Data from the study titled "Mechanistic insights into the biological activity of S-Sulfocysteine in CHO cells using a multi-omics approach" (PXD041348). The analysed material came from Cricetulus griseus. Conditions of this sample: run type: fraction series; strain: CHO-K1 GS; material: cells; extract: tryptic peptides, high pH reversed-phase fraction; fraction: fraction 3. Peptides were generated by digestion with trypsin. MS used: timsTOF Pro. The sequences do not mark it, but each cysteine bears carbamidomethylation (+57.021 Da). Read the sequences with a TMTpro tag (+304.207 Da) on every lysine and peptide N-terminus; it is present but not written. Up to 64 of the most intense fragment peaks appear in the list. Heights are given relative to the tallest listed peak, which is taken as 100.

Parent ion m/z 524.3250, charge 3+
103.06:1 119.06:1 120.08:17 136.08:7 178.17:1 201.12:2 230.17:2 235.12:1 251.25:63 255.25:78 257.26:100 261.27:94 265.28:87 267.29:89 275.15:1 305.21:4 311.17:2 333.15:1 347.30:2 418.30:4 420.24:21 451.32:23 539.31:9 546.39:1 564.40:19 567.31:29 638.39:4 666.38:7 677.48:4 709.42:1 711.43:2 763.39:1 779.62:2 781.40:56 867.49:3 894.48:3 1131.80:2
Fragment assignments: y1 +K at 451.32, y2 +I at 564.40, y3 +I at 677.48, b1 +D at 420.24, b2 +F at 567.31, b3 +V at 666.38, b4 +D at 781.40, b5 +L at 894.48, b4-H2O at 763.39, a2 at 539.31, a3 at 638.39, immonium F at 120.08, tag ion at 305.21
Hits:
1) DFVDLIIK	high, 99%
Elemental formula: C62[13C]14H125N11[15N]4O19 | Theoretical neutral mass: 1569.9627 Da | Protein match: Serine/threonine-protein phosphatase 6 regulatory subunit 3 isoform X1 (Ppp6r3, A0A9J7JKW5)